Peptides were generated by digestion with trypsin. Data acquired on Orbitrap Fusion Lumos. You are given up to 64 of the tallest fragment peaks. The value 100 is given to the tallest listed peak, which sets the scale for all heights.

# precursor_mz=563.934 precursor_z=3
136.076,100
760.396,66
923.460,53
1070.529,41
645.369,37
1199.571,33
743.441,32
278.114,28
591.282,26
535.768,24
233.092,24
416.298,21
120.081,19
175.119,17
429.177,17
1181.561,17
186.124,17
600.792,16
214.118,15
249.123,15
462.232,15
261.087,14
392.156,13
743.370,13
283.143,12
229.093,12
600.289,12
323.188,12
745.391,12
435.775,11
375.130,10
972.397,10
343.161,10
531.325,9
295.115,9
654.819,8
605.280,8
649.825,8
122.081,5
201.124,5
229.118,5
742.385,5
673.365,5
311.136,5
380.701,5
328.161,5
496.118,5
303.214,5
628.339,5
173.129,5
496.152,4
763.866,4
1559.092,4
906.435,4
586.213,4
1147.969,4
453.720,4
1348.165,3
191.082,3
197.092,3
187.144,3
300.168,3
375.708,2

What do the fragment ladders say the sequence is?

The precursor m/z of 563.934 at charge 3+ translates to a neutral mass of 1688.780 Da.

We read the y series from the C-terminus, starting from water plus a proton (19.018):
y1 175.119: +156.101 = R
y2 303.214: +128.095 = K
y3 416.298: +113.084 = L/I
y4 531.325: +115.027 = D
y5 645.369: +114.044 = N
y6 760.396: +115.027 = D
y7 923.460: +163.064 = Y
y8 1070.529: +147.069 = F
y9 1199.571: +129.042 = E
Beyond the last y ion, up to the whole peptide (MH+): 490.22 = a gap, not read here

b series, reading in from the N-terminus, initial value a proton (1.007):
b2 278.114: +277.107 = a mass that would fit N + Y
b3 392.156: +114.042 = N

From b 392.156, y 1199.571 and the neutral mass: 99.07 = V

Together the steps give (277.107 Da)NVEFYDNDLKR, with each open stretch written as its mass. Leu and Ile weigh the same, so both are written L.

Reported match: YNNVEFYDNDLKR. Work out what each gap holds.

The gap of 277.107 is YN, calculated 277.106.
Its calculated mass is 1688.779 Da, and the precursor gives 1688.780.

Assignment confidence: 99%
Marked peaks:
y1: 175.119
y2: 303.214
y3: 416.298
y4: 531.325
y5: 645.369
y5^2+: 323.188
y6: 760.396
y6^2+: 380.701
y7: 923.460
y7^2+: 462.232
y8: 1070.529
y8^2+: 535.768
y9: 1199.571
y9^2+: 600.289
y10^2+: 649.825
y12^2+: 763.866
b2: 278.114
b3: 392.156
y5-NH3: 628.339
y6-H2O: 742.385
y6-NH3: 743.370
y7-NH3: 906.435
y7-NH3^2+: 453.720
y9-H2O: 1181.561
y9-H2O^2+: 591.282
b2-NH3: 261.087
b3-NH3: 375.130
internal-NV-CO: 186.124
internal-VE-CO: 201.124
internal-NV: 214.118
internal-NN: 229.093
internal-VE: 229.118
internal-NNV: 328.161
internal-NVE: 343.161
Imm-F: 120.081
Imm-Y: 136.076
y9^2+ iso1: 600.792